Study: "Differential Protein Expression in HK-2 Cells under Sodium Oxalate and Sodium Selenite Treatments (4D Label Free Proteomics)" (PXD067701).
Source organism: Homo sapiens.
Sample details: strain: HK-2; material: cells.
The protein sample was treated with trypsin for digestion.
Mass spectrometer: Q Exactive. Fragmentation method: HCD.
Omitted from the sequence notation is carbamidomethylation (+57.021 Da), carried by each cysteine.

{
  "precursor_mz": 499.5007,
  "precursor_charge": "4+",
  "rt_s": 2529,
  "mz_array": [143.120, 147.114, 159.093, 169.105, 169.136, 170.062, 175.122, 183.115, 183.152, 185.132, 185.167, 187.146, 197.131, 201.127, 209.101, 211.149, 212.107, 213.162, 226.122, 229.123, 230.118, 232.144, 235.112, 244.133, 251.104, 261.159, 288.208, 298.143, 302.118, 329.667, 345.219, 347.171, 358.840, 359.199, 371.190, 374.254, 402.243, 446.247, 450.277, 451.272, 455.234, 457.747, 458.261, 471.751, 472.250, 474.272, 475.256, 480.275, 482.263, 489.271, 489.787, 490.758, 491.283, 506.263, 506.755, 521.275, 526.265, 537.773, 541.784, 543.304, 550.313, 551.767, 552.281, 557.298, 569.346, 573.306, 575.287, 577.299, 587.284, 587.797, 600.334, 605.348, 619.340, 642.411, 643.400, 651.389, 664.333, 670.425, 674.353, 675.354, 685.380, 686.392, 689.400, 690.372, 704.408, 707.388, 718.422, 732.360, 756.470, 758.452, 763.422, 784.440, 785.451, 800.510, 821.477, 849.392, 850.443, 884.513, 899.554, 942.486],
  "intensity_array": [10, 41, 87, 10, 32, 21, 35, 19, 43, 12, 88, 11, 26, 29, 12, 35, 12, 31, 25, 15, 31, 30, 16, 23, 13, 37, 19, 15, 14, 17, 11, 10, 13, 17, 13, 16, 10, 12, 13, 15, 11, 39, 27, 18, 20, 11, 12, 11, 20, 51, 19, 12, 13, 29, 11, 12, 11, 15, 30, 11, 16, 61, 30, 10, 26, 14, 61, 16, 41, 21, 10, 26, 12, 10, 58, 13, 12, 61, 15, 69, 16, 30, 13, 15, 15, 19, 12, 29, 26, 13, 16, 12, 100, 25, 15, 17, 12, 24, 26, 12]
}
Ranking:
- TQEVHHPICAFWDLNK (prob. 99%)
Modifications: only the fixed ones; Molecular formula: C90H131N25O25S; Monoisotopic mass: 1993.9469 Da; Mass error: +13.4 ppm; Share of listed intensity explained: 26%; Cleavages seen: 9 of 15; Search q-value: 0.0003; Organism: Homo sapiens; Neutral mass: 1993.974 Da
Annotation:
147.114,y1
159.093,imm W
212.107,b2-H2O
230.118,b2
244.133,y2-NH3
261.159,y2
329.667,y5-NH3²⁺
471.751,b8²⁺
472.250,y4-NH3
489.271,y4
551.767,b9²⁺
575.287,y9-NH3²⁺
587.284,b10²⁺
675.354,y5
732.360,b6
942.486,b8